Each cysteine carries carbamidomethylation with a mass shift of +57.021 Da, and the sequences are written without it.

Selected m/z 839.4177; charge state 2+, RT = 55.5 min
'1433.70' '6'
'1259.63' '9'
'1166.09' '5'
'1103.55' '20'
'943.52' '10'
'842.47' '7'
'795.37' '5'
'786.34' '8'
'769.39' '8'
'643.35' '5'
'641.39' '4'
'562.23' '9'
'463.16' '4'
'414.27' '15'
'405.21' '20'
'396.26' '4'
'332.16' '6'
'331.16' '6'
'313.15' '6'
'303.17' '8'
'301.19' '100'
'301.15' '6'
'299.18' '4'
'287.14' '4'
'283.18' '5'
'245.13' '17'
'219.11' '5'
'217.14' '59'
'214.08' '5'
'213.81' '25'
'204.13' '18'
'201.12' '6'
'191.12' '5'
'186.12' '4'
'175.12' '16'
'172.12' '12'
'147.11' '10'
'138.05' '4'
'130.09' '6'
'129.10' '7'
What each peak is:
y1: 147.11
y2: 204.13
y3: 301.19
y4: 414.27
y6: 641.39
y8: 842.47
y9: 943.52
y10: 1103.55
y12: 1259.63
y14: 1433.70
b2: 245.13
b3: 332.16
y1-H2O: 129.10
y1-NH3: 130.09
y2-H2O: 186.12
y3-H2O: 283.18
a2: 217.14
internal LS: 201.12
internal SNV: 301.15
internal SSGV: 331.16
Assignment: MLSSGVCTSNVQLPGK (prob. 99%)
Modifications: only the fixed ones
Elemental formula: C69H120N20O24S2
Theoretical neutral mass: 1676.8226 Da
Share of listed intensity explained: 66%
Backbone bonds with an ion: 11 of 15
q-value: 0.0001
From protein: Retinol dehydrogenase 11 (Rdh11, Q9QYF1)
Protein positions: 24-39
Organism: Mus musculus
Measured neutral mass: 1676.821 Da
Order not shown by the fragments: M1-L2, G5-V6, S9-N10, V11-Q12

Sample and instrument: Organisms in this study: Bos taurus and Mus musculus. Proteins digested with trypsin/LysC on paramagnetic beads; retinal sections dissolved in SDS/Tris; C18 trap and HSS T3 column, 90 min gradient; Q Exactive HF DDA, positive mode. Sample details: material: retina serial section; section number: 3. Enzyme used for proteolysis: trypsin. Instrument = Q Exactive HF; fragmentation = HCD.